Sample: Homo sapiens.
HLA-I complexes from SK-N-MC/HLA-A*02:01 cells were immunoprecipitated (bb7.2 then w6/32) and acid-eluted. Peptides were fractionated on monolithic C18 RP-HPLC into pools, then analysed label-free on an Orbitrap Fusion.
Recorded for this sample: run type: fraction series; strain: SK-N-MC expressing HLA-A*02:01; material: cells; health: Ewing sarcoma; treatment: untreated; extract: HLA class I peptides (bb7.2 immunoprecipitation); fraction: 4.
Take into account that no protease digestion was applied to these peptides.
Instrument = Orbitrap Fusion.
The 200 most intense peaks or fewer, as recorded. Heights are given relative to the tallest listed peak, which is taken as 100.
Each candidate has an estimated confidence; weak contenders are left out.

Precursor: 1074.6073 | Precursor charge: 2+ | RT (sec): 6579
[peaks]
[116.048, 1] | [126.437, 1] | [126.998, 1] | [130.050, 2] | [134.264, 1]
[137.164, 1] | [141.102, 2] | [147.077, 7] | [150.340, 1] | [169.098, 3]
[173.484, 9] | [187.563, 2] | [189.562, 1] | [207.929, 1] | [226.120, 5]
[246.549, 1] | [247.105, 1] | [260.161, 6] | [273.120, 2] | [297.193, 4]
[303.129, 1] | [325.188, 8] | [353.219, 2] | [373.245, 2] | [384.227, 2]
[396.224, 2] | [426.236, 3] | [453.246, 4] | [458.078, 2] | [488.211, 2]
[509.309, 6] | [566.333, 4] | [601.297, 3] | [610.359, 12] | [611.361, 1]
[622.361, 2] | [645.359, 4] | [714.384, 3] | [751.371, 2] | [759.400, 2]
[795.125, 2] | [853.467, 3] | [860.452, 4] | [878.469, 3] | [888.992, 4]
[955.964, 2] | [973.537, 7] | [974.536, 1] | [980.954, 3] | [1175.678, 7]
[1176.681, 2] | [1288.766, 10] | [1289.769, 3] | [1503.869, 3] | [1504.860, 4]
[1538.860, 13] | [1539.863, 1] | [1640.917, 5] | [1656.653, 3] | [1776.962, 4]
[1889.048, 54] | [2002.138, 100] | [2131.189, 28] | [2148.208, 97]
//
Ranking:
#1 ALPAGVTPVQQILTNSGQLLQ	secure, 99%
Modifications: none
Elemental formula: C95H162N26O30
Theoretical neutral mass: 2147.1950 Da
Precursor mass error: +2.3 ppm
Share of listed intensity explained: 79%
Backbone bonds with an ion: 10 of 20
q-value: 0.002
Taxon: Homo sapiens
Fragment assignments: 130.050 y1-NH3, 141.102 int. PA-CO, 147.077 y1, 169.098 int. PA, 226.120 int. PAG, 260.161 y2, 273.120 int. SGQ, 303.129 int. TNS, 325.188 int. PVQ, 353.219 b4, 373.245 y3, 426.236 int. TPVQ, 453.246 int. PVQQ, 509.309 b6, 566.333 int. PVQQI, 610.359 b7, 611.361 b7 iso1, 645.359 y6, 759.400 y7, 860.452 y8, 973.537 y9, 974.536 y9 iso1, 1175.678 b12, 1176.681 b12 iso1, 1288.766 b13, 1289.769 b13 iso1, 1503.869 b15, 1504.860 b15 iso1, 1538.860 y14, 1539.863 y14 iso1, 1889.048 b19, 2002.138 b20, 2148.208 p